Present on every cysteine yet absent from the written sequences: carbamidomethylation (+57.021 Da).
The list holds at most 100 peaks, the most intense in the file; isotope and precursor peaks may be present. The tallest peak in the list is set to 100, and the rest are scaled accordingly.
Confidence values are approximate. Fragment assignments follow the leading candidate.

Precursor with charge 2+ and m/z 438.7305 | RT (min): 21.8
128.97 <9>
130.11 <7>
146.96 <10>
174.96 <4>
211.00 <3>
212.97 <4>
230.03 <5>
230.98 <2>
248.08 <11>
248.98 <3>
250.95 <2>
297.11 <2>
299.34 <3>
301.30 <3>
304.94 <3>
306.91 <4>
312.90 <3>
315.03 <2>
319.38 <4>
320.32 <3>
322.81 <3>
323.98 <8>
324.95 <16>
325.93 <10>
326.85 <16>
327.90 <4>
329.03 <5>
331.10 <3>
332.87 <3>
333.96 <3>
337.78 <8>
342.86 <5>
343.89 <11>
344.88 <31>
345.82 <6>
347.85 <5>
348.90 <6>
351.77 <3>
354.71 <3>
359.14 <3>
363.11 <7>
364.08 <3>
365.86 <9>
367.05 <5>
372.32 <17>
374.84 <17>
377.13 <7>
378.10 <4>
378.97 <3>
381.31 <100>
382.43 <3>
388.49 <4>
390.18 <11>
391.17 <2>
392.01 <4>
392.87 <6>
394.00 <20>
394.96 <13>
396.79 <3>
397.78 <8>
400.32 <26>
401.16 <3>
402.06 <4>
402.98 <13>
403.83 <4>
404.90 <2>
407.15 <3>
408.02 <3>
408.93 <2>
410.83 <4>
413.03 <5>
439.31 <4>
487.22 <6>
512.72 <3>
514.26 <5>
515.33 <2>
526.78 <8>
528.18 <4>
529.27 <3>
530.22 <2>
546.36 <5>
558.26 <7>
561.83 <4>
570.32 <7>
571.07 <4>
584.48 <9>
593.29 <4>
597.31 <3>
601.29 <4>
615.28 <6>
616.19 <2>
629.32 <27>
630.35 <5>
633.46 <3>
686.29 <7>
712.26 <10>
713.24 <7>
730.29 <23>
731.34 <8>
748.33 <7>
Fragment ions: 146.96 y(1) +K; 248.08 y(2) +T; 390.18 y(4) +AA; 546.36 y(5) +R; 337.78 y(6)^2 +Q; 381.31 y(7)^2 +S; 331.10 b(3) +DSQ; 487.22 b(4) +R; 558.26 b(5) +A; 629.32 b(6) +A; 730.29 b(7) +T; 365.86 b(7)^2; 128.97 y(1)-H2O; 712.26 b(7)-H2O; 372.32 y(7)-H2O^2 or y(4)-H2O; 391.17 y(4)+i; 630.35 b(6)+i; 731.34 b(7)+i
ID: DSQRAATK [secure]
PTMs: none; Molecular formula: C34H61N13O14; Calculated monoisotopic mass: 875.4461 Da; Error: +0.4 ppm; Cleavages seen: 7 of 7; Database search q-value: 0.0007; Organism: Schizosaccharomyces pombe; Measured neutral mass: 875.446 Da

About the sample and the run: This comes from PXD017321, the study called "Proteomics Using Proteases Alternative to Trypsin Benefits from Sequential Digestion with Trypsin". Source species: Schizosaccharomyces pombe OY26. Sample details: strain: oy26; material: whole cell lysate; extract: in-gel digest with AspN. Cleavage enzyme: Asp-N. Fragmentation by CID; spectra measured on LTQ Orbitrap Elite. Fragment tolerance: 0.5 m/z.